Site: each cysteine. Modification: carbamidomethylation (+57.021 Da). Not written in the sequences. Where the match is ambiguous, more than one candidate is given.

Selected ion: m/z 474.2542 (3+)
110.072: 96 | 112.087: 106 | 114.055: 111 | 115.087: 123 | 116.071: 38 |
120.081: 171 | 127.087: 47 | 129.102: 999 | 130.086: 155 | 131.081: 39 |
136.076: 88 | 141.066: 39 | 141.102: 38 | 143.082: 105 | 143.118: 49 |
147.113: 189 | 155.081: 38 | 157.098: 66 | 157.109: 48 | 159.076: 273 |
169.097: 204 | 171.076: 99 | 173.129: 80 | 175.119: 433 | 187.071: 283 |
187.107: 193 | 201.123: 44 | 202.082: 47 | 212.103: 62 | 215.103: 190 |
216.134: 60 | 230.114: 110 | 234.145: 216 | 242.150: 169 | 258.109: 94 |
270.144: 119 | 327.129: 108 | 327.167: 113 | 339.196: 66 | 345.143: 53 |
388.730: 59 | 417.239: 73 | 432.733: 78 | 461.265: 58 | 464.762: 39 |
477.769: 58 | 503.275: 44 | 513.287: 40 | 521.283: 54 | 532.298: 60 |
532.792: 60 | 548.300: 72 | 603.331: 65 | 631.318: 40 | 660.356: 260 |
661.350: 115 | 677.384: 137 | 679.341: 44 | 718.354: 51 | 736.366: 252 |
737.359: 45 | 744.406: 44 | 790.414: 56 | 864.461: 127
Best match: VDAASLKGMSNLSK
Confidence: firm, 99%
Other possibilities: n/a
PTMs: none
Molecular formula: C59H105N17O21S
Share of listed intensity explained: 40%
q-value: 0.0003
Neutral mass: 1419.741 Da
Order taken from the database: V1-D2, S5-L6, S10-L12
Assignments: 129.102 y1-H2O, 736.366 y7, 234.145 y2, 187.107 a2, 215.103 b2, 147.113 y1, 130.086 y1-NH3, 864.461 y8, 230.114 internal-AAS, 258.109 internal-DAA, 432.733 y8^2, 548.300 y5, 212.103 internal-AAS-H2O, 216.134 y2-H2O, 532.792 y10^2, 345.143 internal-DAAS, 718.354 y7-H2O, 679.341 y6

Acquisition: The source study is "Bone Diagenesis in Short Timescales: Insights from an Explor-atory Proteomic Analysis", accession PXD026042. Sample origin: Rattus rattus. Sample conditions: material: limb bone; extract: acid-insoluble guanidine hydrochloride extract. Cleaved with trypsin. The spectra were recorded on Q Exactive HF.